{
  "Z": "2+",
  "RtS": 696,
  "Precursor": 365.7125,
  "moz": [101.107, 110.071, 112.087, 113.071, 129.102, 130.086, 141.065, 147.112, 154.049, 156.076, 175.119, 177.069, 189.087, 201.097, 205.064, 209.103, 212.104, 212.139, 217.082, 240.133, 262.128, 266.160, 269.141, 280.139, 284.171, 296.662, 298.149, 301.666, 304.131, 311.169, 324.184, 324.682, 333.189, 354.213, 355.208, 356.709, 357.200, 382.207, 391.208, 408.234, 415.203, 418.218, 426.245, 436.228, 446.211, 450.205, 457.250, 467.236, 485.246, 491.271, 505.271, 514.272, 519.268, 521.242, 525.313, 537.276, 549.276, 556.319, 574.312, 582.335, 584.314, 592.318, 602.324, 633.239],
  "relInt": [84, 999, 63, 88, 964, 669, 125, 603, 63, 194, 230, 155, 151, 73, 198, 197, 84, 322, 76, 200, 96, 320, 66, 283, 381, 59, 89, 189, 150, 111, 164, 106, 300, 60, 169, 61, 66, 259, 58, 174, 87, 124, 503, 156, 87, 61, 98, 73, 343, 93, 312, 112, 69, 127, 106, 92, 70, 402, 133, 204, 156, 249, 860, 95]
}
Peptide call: no peptide assigned
Precursor neutral mass: 729.410 Da

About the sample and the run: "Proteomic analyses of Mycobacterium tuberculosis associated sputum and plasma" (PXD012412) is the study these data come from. Species listed for the study: Mycobacterium tuberculosis and Homo sapiens. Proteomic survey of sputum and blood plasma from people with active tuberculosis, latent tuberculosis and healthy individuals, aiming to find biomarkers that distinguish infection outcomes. The sample: extract: FASP tryptic digest. Enzyme used for proteolysis: trypsin. Instrument used: Q Exactive. Fragmentation used: HCD.